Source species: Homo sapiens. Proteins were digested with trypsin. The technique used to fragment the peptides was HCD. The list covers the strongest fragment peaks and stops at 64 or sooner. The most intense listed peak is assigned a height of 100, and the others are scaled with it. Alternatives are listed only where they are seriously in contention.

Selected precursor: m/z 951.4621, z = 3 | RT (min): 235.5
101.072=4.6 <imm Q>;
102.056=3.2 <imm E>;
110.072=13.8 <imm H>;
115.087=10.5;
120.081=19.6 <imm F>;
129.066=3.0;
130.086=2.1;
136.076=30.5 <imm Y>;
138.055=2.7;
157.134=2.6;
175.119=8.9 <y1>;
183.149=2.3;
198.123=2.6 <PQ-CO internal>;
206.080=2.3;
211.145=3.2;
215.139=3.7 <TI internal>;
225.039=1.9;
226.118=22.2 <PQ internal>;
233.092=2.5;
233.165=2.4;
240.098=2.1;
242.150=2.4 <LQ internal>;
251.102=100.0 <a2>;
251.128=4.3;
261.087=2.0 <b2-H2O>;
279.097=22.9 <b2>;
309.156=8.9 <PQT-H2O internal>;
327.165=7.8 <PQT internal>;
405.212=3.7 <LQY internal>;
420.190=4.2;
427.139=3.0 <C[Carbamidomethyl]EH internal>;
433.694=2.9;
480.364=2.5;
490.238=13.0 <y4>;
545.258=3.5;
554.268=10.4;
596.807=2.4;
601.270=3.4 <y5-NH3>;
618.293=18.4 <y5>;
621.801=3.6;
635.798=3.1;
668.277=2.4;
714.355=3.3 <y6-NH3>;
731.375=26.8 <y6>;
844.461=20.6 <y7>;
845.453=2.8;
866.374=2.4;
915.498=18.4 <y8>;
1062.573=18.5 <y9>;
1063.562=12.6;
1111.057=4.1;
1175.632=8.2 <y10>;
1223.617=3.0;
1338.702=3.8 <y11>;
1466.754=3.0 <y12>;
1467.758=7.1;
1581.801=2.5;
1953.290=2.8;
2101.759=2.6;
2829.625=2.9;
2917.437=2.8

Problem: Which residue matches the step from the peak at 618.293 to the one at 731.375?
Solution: The distance between the peaks is 113.082, which fits the residue mass of leucine or isoleucine (L/I), 113.084.

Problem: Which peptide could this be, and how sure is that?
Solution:
#1 DYEPQTIC[Carbamidomethyl]EHLQYLFALLQNSNR (confidence 99%)

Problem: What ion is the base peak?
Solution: That peak, m/z 251.102, is a2: the first 2 residues (DY), charge 1+, minus CO.

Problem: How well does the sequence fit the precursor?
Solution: The error is +1.6 ppm, given a calculated m/z of 951.4606.